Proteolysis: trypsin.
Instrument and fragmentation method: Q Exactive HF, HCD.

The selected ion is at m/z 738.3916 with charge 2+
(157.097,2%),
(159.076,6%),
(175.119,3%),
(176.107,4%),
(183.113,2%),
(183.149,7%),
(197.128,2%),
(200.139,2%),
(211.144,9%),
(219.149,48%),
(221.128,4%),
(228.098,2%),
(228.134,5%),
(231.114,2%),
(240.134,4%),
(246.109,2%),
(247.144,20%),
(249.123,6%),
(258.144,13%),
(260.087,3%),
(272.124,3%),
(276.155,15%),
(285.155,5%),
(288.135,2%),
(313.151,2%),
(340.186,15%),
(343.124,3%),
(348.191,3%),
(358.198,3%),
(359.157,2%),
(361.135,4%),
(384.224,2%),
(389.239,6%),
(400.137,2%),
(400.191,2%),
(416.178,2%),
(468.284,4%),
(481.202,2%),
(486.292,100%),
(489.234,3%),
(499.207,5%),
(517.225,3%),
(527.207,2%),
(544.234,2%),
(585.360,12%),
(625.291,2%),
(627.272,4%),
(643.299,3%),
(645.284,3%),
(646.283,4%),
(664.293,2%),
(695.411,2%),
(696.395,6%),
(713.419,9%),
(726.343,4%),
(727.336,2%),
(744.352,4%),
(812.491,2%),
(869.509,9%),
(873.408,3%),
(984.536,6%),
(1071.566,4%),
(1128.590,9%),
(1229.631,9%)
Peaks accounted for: 276.155 y2+ +EK; 389.239 y3+ +L; 486.292 y4+ +P; 585.360 y5+ +V; 713.419 y6+ +Q; 812.491 y7+ +V; 869.509 y8+ +G; 984.536 y9+ +D; 1071.566 y10+ +S; 1128.590 y11+ +G; 1229.631 y12+ +T; 247.144 b2+ +VF; 348.191 b3+ +T; 664.293 b7+; 258.144 y2-H2O+; 468.284 y4-H2O+; 695.411 y6-H2O+; 696.395 y6-NH3+; 646.283 b7-H2O+; 873.408 b9-H2O+; 219.149 a2+; 157.097 internal GV; 159.076 internal TG; 183.149 internal PL-CO; 197.128 internal VP; 200.139 internal VQ-CO; 211.144 internal PL; 221.128 internal FT-CO; 228.098 internal TGS-H2O; 228.134 internal VQ; 231.114 internal FT-H2O; 246.109 internal TGS; 249.123 internal FT; 260.087 internal GSD; 272.124 internal DGV; 285.155 internal GVQ; 340.186 internal PLE; 359.157 internal SDGV; 361.135 internal TGSD; 384.224 internal GVQV
Putative IDs:
#1 VFTGSDGVQVPLEK (prob. 0.99)
Elemental formula: C66H106N16O22
Calculated monoisotopic mass: 1474.7668 Da
Precursor error: +1.3 ppm
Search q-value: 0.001